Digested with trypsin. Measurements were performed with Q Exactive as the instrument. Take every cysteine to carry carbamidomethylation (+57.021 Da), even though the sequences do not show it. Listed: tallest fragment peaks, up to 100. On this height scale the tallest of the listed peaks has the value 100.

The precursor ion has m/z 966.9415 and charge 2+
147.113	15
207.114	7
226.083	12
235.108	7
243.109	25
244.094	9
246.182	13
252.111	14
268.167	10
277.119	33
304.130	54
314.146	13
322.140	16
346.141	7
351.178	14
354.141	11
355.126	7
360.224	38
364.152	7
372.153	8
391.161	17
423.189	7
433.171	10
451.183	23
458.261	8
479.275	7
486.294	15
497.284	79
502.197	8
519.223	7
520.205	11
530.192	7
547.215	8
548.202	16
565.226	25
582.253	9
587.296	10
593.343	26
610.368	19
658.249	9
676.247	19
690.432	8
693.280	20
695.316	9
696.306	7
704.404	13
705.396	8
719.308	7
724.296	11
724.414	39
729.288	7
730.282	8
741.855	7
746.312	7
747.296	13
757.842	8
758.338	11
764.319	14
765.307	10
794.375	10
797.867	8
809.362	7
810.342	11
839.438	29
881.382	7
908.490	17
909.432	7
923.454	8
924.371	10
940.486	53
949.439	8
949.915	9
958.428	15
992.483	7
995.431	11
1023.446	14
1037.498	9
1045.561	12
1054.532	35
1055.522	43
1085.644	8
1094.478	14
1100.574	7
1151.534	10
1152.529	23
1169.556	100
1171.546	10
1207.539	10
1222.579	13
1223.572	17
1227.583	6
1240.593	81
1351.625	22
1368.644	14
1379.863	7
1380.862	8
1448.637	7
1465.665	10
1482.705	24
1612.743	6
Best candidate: SSFENQANN[Deamidated]TDNIHNVK
Confidence: 75%
Alternative assignments: SSFENQAN[Deamidated]NTDNIHNVK, probability 20%
The site of the modification is ambiguous.
Precursor neutral mass: 1931.868 Da
Peak labels (best match):
1169.556	y10
1240.593	y11
497.284	y4
304.130	b3-H2O
940.486	y8
1055.522	y9
724.414	y6
360.224	y3
277.119	internal FE
839.438	y7
593.343	y5-NH3
243.109	internal NQ
565.226	b5
1482.705	y13
451.183	b4
1152.529	y10-NH3
1351.625	y12-NH3
693.280	b6
610.368	y5
391.161	internal FEN
1223.572	y11-NH3
322.140	b3
548.202	b5-NH3
958.428	precursor-NH3 2+
147.113	y1
764.319	b7
252.111	internal HN
351.178	internal HNV
1368.644	y12
246.182	y2
314.146	internal NQA
747.296	b7-NH3
1222.579	y11-H2O
226.083	internal EN-H2O
354.141	internal ENQ-H2O
1465.665	y13-NH3
433.171	b4-H2O
1037.498	y9-H2O
244.094	internal EN
547.215	b5-H2O
923.454	y8-NH3
372.153	internal ENQ
797.867	y14-NH3 2+
364.152	internal SFE
235.108	internal SF
519.223	internal FENQ
741.855	y13 2+
479.275	y4-H2O
423.189	a4
346.141	internal SFE-H2O
746.312	b7-H2O
207.114	internal SF-CO